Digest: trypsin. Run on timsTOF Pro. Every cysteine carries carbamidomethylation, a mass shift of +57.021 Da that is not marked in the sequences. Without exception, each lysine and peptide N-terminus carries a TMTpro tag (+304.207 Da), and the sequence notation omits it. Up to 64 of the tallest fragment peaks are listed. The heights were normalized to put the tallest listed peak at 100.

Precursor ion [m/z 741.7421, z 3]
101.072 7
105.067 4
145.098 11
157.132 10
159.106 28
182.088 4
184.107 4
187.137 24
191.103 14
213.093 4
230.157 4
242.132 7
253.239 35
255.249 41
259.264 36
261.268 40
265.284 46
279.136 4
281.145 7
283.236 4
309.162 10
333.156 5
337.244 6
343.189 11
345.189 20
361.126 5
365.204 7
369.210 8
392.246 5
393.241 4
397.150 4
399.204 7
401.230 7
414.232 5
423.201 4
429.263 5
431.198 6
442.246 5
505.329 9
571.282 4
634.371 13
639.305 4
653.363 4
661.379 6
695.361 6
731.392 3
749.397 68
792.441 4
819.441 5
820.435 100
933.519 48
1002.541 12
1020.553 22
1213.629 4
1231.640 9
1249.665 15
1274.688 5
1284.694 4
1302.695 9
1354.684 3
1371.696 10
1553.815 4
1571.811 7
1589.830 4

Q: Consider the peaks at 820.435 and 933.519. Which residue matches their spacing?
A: With a residue mass of 113.084, leucine or isoleucine (L/I) matches the gap of 113.084.

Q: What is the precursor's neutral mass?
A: 2222.204 Da, i.e. (m/z − 1.00728) × 3.

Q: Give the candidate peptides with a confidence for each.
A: SLEDALSQTASVTLQAITA
Assignment confidence: confident, 99%
Other candidates: none

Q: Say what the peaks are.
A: 191.10 = y2, 1589.83 = y16, 392.25 = b1, 505.33 = b2, 634.37 = b3, 749.40 = b4, 820.44 = b5, 933.52 = b6, 1020.55 = b7, 1249.67 = b9, 1571.81 = y16-H2O, 731.39 = b4-H2O, 1002.54 = b7-H2O, 1231.64 = b9-H2O, 1302.70 = b10-H2O, 792.44 = a5, 414.23 = int TLQA, 101.07 = Imm-Q

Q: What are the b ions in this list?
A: b1, b2, b3, b4, b5, b6, b7 and b9.

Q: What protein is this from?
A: MICOS complex subunit MIC60 (Immt, A0A9J7GG24), residues 218 to 236 (other genes whose proteins hold it: 1).

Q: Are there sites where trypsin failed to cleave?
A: Missed sites: 0.

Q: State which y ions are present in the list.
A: y2 and y16.